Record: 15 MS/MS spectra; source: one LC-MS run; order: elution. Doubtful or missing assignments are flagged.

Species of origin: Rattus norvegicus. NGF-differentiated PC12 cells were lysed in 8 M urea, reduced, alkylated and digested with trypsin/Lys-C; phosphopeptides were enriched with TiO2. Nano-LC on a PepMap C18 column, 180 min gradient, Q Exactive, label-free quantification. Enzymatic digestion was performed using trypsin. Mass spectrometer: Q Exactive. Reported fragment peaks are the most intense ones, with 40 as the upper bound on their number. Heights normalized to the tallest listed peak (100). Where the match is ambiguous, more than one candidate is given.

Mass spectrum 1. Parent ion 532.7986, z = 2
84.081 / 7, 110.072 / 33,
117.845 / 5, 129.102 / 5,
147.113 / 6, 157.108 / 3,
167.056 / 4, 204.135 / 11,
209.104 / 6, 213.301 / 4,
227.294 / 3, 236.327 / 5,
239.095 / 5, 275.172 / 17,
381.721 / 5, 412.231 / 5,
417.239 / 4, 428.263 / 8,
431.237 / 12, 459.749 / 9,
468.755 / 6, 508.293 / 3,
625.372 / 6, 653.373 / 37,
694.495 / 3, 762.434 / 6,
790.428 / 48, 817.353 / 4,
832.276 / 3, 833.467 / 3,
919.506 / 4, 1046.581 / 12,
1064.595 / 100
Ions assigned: 84.08 imm(K-NH3), 110.07 imm(H), 129.10 y1-H2O, 147.11 y1, 204.14 y2, 209.10 int(HA), 275.17 y3, 412.23 y4, 428.26 b4, 431.24 b8++, 459.75 b9++, 508.29 b5-NH3, 653.37 b6, 762.43 a7, 790.43 b7, 1064.60 precursor
ID: RASLPQHAGK, probability 90%
Mass error: -5.7 ppm; Matched intensity: 80%; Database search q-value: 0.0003; Species: Rattus norvegicus

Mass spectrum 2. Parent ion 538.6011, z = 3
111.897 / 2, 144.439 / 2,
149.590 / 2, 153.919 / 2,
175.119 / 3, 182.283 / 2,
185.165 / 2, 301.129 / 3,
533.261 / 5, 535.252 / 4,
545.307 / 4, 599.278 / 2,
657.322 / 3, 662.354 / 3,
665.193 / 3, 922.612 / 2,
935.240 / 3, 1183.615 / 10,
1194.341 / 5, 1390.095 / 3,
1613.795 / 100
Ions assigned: 175.12 y1, 535.25 b9++, 545.31 y5, 599.28 b5, 1183.62 y11, 1613.80 precursor
ID: NC(+57.02)RPANAERPTTAR, probability 90%
Mass error: -2.3 ppm; Matched intensity: 74%; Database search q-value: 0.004; Species: Rattus norvegicus

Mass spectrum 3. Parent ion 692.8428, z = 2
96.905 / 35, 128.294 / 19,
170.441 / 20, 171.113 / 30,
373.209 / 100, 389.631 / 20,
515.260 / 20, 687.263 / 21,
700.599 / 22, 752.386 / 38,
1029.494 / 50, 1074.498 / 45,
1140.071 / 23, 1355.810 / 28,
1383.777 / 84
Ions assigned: 171.11 b2, 373.21 y3, 515.26 y8++, 752.39 y6, 1029.49 y8
ID: LGGQNYELHPEK, probability 90%
Mass error: -5.2 ppm; Matched intensity: 43%; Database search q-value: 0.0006; Species: Rattus norvegicus

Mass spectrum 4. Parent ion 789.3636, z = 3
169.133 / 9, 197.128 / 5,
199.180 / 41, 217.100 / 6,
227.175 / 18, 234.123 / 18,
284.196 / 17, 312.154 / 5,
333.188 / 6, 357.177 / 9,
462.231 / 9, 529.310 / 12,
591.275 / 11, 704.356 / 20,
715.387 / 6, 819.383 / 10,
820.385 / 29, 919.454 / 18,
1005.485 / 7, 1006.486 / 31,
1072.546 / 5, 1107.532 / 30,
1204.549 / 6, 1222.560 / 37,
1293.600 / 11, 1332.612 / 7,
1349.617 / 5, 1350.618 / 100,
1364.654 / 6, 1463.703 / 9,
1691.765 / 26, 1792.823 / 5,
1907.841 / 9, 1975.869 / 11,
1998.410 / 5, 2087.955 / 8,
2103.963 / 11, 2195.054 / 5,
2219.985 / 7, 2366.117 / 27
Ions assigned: 234.12 a2, 529.31 y4, 715.39 y5, 1072.55 y8, 1364.65 y10, 1691.77 y13, 1792.82 y14, 1907.84 y15, 2103.96 y17
ID: NFPVDTPDDYETQQWPERK via the M+1 peak, probability 90%
Matched intensity: 16%
Another precursor seems to contribute: ILGADTSVDLEETGR (2+, m/z 788.40): 227.18 b2, 284.20 b3, 333.19 y3, 462.23 y4, 591.28 y5, 704.36 y6, 819.38 y7, 1005.49 y9, 1349.62 y13

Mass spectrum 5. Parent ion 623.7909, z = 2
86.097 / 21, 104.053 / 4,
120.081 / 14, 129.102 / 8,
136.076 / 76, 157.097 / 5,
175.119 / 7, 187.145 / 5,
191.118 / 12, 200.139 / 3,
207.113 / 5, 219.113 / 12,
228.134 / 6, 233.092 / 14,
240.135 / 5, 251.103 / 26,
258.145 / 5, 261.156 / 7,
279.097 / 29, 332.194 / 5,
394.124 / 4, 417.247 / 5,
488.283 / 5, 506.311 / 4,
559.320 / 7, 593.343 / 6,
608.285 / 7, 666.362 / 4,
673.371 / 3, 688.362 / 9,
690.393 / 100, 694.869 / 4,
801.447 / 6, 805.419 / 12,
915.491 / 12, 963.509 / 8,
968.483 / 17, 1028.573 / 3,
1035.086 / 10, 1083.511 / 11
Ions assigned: 86.10 imm(L/I), 120.08 imm(F), 136.08 imm(Y), 175.12 y1, 251.10 a2, 279.10 b2, 394.12 int(DYD), 506.31 y4, 593.34 y5, 673.37 y6-NH3, 690.39 y6, 805.42 y7, 968.48 y8, 1083.51 y9
ID: YDYDPSFAIR, probability 99%
Mass error: +0.5 ppm; Matched intensity: 65%; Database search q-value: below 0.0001
Another precursor seems to contribute: AFINLEAAGVGGK (2+, m/z 623.84): 219.11 b2, 261.16 y3, 332.19 b3, 417.25 y5, 488.28 y6, 559.32 b5, 688.36 b6, 801.45 y9, 915.49 y10, 1028.57 y11

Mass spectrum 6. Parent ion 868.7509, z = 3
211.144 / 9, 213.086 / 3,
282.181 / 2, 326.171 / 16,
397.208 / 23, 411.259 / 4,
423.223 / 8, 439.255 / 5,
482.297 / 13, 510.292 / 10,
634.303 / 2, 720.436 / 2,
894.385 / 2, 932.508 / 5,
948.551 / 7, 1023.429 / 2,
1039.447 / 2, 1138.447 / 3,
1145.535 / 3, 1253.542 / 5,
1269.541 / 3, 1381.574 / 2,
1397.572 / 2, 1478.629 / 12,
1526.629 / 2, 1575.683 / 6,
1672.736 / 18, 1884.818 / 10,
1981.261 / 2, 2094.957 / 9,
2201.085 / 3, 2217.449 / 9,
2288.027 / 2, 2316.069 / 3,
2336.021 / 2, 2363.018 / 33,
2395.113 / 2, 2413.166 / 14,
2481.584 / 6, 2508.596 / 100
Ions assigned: 282.18 b3, 326.17 int(PLD), 397.21 b4, 423.22 int(PIPD), 439.26 int(PLDI), 482.30 a5, 510.29 b5, 634.30 y5, 894.39 y7, 932.51 b9, 1023.43 y8, 1138.45 y9, 1381.57 y11, 1478.63 y12, 1575.68 y13, 1672.74 y14, 1884.82 y16, 2094.96 y18
ID: APLDIPIPDPPPKDDEMETEQEK, probability 99%
Mass error: -0.2 ppm; Matched intensity: 40%; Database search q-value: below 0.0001

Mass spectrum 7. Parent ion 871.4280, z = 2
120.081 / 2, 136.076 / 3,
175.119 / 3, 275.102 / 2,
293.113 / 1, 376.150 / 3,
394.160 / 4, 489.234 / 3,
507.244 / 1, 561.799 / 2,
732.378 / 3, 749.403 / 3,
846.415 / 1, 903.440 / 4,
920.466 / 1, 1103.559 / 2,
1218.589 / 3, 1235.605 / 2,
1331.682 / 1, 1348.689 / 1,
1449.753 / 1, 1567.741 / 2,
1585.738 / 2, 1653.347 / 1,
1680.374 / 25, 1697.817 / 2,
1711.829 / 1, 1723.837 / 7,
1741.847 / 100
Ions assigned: 136.08 imm(Y), 175.12 y1, 275.10 b2-H2O, 293.11 b2, 376.15 b3-H2O, 394.16 b3, 489.23 b4-H2O, 507.24 b4, 732.38 y6-NH3, 749.40 y6, 846.42 y7-NH3, 903.44 y8-NH3, 920.47 y8, 1103.56 y10-NH3, 1218.59 y11-NH3, 1235.61 y11, 1331.68 y12-NH3, 1348.69 y12, 1449.75 y13, 1567.74 b14, 1741.85 precursor
ID: (+42.01)-SYTLDSLGNPSAYRR, probability 90%
Mass error: -1.0 ppm; Matched intensity: 77%; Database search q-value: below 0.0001; Species: Rattus norvegicus

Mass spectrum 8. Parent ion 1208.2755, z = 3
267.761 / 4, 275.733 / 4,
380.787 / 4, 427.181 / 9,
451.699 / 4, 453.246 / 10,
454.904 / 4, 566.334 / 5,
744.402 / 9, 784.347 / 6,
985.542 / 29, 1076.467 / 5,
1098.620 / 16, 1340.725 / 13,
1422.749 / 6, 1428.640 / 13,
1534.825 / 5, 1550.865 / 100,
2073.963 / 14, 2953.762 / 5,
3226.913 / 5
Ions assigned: 427.18 b4-H2O, 453.25 int(PINQ), 744.40 y6, 784.35 int(PEHC(+57.02)IF), 985.54 y9, 1098.62 y10, 1340.73 y12, 1428.64 b12, 1550.87 y14
ID: EVESVTPEHC(+57.02)IFASNTSALPINQIAAVSQRPEK, probability 60%

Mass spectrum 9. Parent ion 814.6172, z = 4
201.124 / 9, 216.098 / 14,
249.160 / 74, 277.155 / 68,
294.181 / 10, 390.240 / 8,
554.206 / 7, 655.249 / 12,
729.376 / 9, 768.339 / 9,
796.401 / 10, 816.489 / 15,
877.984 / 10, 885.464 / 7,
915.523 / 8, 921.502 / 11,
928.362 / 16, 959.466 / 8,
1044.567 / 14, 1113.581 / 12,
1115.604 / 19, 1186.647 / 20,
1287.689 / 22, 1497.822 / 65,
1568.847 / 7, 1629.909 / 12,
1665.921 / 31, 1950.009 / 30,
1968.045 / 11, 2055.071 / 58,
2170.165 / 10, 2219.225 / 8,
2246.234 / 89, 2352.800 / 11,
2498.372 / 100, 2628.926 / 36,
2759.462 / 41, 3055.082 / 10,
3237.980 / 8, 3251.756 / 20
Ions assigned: 554.21 y4, 655.25 y5, 768.34 y6, 928.36 y7
ID: VDTEDIEKKPESFFTEFDAVC(+57.02)LTC(+57.02)C(+57.02)SK, probability 60%
Another precursor seems to contribute: YLLSQSSPAPLTAAEEELRQIK (3+, m/z 815.44): 277.16 b2, 390.24 b3, 915.52 y7, 1044.57 y8, 1115.60 y9, 1186.65 y10, 1287.69 y11, 1497.82 y13, 1665.92 y15, 1968.05 y18, 2055.07 y19

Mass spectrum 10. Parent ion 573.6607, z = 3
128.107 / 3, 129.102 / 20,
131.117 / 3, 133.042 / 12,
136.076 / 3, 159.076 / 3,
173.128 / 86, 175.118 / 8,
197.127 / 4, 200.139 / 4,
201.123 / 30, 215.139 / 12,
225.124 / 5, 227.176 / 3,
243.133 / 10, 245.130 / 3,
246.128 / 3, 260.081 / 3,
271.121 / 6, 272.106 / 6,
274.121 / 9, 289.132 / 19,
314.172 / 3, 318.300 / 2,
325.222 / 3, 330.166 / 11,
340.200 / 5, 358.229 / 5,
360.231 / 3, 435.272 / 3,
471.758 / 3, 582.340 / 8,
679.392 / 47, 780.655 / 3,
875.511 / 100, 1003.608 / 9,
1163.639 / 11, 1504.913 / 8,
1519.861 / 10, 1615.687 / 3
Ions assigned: 133.04 imm(C(cam)), 173.13 a2, 175.12 y1, 197.13 int(PV), 201.12 b2, 215.14 int(LE-CO), 225.12 int(LE-H2O), 227.18 int(IL), 243.13 int(LE), 245.13 int(PF), 246.13 int(LC(+57.02)-CO), 274.12 int(LC(+57.02)), 289.13 int(C(+57.02)K), 325.22 int(KPV), 330.17 b3, 340.20 y5++, 435.27 y3, 582.34 y4, 679.39 y5, 875.51 y7, 1003.61 y8, 1163.64 y9
ID: SLEILC(+57.02)KPVPFFLR, probability 99%
Mass error: +0.8 ppm; Matched intensity: 81%; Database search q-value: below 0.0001; Species: Rattus norvegicus

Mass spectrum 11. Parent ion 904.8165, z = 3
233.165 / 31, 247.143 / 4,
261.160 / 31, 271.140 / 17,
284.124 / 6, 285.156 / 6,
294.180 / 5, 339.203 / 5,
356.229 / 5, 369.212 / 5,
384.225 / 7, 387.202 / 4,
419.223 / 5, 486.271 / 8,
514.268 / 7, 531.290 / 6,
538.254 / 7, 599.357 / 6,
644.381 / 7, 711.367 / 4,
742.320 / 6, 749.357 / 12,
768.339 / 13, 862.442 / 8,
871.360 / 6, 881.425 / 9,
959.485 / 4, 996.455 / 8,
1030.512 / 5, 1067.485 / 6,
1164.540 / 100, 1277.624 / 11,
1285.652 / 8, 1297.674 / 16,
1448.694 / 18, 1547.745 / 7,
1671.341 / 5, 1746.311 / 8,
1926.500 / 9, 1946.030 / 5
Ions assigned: 711.37 y7, 959.49 y9, 1030.51 y10, 1285.65 b12-NH3, 1297.67 y13
ID: QPQQIIHGETLGLPGLATFGYSLSGK, probability 60%
Another precursor seems to contribute: LFVGNLPADITEDEFK (2+, m/z 904.46): 261.16 b2, 294.18 y2, 531.29 b5, 538.25 y4, 644.38 b6, 768.34 y6, 881.43 y7, 996.46 y8, 1067.49 y9, 1164.54 y10, 1277.62 y11, 1448.69 y13

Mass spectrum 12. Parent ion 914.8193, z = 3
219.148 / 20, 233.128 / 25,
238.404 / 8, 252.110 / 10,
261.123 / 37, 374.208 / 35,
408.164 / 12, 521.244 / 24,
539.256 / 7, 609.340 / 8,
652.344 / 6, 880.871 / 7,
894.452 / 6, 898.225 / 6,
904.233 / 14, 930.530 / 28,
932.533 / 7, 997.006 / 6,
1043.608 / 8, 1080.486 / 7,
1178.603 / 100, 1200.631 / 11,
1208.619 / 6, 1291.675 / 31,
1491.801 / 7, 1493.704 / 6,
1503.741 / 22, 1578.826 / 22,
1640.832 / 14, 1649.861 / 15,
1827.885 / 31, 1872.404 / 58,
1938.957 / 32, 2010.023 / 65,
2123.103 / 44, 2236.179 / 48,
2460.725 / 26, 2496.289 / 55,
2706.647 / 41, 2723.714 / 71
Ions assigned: 219.15 a2, 233.13 int(PY-CO), 261.12 int(PY), 374.21 int(PYL), 930.53 y9, 997.01 y19-NH3++, 1043.61 y10, 1178.60 b22++, 1503.74 y14, 1640.83 y15, 1938.96 y18, 2010.02 y19, 2123.10 y20, 2236.18 y21, 2496.29 y23
ID: FVPYLIAGIQHGC(+57.02)QDIGAQSLSVLR, probability 90%
Mass error: +1.4 ppm; Matched intensity: 55%; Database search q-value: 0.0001; Species: Rattus norvegicus

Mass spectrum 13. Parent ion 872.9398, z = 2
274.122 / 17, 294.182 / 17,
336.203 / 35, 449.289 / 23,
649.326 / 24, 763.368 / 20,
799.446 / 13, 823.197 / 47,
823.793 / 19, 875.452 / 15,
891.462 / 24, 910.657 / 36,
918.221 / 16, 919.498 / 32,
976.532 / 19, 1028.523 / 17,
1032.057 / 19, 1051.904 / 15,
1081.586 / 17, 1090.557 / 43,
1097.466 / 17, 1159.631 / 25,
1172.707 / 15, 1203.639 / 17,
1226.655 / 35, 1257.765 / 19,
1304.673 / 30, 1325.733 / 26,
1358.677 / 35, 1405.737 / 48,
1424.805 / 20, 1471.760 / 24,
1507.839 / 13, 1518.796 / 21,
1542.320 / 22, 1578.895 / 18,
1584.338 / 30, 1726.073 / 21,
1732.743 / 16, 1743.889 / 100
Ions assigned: 274.12 b2, 875.45 y8, 1358.68 y12, 1471.76 y13
ID: LC(+57.02)LPEAWSSAPSLWK, probability 60%
Another precursor seems to contribute: VVHLLNDQHLGVVTAATSLITTLAQKNPEEFK (4+, m/z 872.48): 294.18 y2, 336.20 b3, 449.29 b4, 891.46 y7, 919.50 b8, 1090.56 y9, 1203.64 y10, 1325.73 b12, 1405.74 y12, 1424.81 b13

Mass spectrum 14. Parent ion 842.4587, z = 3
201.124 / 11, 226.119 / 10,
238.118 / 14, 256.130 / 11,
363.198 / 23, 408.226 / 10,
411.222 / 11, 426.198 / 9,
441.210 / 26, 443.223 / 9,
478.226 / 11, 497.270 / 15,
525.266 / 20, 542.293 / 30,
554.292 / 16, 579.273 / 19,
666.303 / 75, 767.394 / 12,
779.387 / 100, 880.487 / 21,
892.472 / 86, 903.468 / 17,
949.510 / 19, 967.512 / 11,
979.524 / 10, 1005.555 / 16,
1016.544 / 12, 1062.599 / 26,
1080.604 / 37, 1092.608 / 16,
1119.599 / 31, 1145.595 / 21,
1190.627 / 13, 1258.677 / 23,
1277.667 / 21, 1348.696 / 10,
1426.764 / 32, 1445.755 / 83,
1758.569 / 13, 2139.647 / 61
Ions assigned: 201.12 int(IS), 226.12 int(PAG), 238.12 int(PAS-H2O), 256.13 int(PAS), 363.20 y3, 441.21 int(PASAN), 478.23 y4, 525.27 b6-NH3, 542.29 b6, 554.29 int(PASANL), 579.27 y5, 666.30 y6, 779.39 y7, 880.49 b10, 892.47 y8, 949.51 b11-H2O, 967.51 b11, 1005.56 y9, 1062.60 b12-H2O, 1080.60 b12, 1119.60 y10, 1190.63 y11, 1277.67 y12, 1348.70 y13, 1445.76 y14
ID: VGASNLPAGISLPASANLLLSTDSTR, probability 99%
Mass error: +1.8 ppm; Matched intensity: 73%; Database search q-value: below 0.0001; Species: Rattus norvegicus

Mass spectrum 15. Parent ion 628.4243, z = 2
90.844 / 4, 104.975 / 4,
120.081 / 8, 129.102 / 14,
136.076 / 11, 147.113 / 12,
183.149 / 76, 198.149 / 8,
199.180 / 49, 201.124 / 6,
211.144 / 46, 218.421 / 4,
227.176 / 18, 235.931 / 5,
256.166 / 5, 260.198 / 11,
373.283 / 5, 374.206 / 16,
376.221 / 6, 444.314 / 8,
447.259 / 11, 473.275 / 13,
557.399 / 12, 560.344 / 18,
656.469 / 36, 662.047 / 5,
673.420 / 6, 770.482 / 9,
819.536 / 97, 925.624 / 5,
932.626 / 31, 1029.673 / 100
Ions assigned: 129.10 y1-H2O, 136.08 imm(Y), 147.11 y1, 183.15 int(LP-CO), 199.18 a2, 211.14 int(LP), 227.18 b2, 260.20 y2, 373.28 y3, 374.21 int(PLY), 376.22 int(LYV), 444.31 y4, 447.26 int(YVLA), 473.28 int(PLYV), 557.40 y5, 656.47 y6, 819.54 y7, 932.63 y8, 1029.67 y9
ID: LLPLYVLALLK, probability 99%
Mass error: +2.0 ppm; Matched intensity: 87%; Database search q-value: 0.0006; Species: Rattus norvegicus